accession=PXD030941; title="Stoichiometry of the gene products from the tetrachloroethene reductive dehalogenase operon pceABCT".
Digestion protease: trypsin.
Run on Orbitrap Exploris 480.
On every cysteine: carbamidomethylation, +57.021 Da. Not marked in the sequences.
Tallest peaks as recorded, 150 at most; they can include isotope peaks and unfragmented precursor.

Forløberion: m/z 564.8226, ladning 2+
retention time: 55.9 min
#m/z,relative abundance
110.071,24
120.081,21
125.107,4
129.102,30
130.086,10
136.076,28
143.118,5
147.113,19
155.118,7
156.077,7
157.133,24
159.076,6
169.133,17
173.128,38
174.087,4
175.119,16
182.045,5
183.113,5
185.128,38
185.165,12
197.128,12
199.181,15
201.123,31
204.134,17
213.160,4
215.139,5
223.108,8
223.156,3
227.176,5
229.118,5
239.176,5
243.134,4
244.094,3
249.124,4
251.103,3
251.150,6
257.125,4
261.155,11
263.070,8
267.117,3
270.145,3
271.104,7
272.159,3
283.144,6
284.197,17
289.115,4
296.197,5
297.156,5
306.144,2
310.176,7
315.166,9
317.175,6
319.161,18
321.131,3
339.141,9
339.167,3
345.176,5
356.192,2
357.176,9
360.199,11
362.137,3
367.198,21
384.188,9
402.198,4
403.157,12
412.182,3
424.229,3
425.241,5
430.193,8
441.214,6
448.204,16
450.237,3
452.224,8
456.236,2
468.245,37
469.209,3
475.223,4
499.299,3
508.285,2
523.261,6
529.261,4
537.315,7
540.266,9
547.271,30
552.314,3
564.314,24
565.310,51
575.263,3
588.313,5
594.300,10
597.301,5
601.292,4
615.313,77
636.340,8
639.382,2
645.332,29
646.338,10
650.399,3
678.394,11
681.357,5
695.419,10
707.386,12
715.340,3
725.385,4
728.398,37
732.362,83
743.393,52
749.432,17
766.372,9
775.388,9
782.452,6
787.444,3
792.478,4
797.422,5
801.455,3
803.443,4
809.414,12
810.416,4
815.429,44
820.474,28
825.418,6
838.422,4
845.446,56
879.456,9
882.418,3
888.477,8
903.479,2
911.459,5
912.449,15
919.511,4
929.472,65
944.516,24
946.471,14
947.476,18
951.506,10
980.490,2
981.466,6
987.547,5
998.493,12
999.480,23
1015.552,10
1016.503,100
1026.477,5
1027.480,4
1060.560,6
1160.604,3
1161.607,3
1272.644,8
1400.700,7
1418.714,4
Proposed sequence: IAVISGLDNAR (prob. 99%)
Formula: C48H85N15O16 | Calculated monoisotopic mass: 1127.6299 Da | Mass error: +0.7 ppm | Share of listed intensity explained: 18% | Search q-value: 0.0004 | Precursor neutral mass: 1127.631 Da | Order not shown by the fragments: N9-A10
Ions assigned:
- 157.133: a2
- 175.119: y1
- 185.128: b2
- 284.197: b3
- 360.199: y3
- 475.223: y4
- 508.285: y10^2
- 588.313: y5
- 645.332: y6
- 646.338: y6 M+1
- 715.340: y7-NH3
- 732.362: y7
- 845.446: y8
- 944.516: y9
- 1015.552: y10